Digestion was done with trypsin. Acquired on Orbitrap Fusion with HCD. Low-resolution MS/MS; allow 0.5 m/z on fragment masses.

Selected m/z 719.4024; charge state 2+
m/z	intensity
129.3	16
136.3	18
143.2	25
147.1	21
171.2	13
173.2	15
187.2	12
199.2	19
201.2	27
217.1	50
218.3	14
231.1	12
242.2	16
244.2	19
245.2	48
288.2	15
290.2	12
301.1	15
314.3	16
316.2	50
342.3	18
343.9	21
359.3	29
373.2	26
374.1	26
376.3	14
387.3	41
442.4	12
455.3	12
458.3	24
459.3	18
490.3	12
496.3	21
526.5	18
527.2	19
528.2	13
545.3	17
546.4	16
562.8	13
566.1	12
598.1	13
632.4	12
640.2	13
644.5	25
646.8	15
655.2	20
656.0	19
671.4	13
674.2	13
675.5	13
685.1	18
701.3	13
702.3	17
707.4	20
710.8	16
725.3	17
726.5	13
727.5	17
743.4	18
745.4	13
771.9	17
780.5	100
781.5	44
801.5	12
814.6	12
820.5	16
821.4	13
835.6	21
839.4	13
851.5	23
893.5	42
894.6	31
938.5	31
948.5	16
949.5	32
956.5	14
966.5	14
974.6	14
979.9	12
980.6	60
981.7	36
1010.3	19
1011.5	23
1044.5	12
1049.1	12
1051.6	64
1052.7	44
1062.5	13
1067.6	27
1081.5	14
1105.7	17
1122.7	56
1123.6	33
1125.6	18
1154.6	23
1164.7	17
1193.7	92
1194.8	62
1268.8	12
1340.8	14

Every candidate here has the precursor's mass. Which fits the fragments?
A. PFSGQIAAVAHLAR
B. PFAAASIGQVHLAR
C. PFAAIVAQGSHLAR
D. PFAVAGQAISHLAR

Selected: B, PFAAASIGQVHLAR. Matched fragment ions of the b and y series: 8 for A, 17 for B, 14 for C and 9 for D.

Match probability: 0.99
Peak identities: 359.3 [y3] | 496.3 [y4] | 780.5 [y7] | 893.5 [y8] | 980.6 [y9] | 1051.6 [y10] | 526.5 [y10²⁺] | 1122.7 [y11] | 1193.7 [y12] | 1340.8 [y13] | 245.2 [b2] | 316.2 [b3] | 387.3 [b4] | 458.3 [b5] | 545.3 [b6] | 342.3 [y3-NH3] | 1105.7 [y11-NH3] | 527.2 [b6-H2O] | 217.1 [a2] | 288.2 [a3] | 781.5 [y7 M+1] | 981.7 [y9 M+1] | 1052.7 [y10 M+1] | 1123.6 [y11 M+1] | 1194.8 [y12 M+1]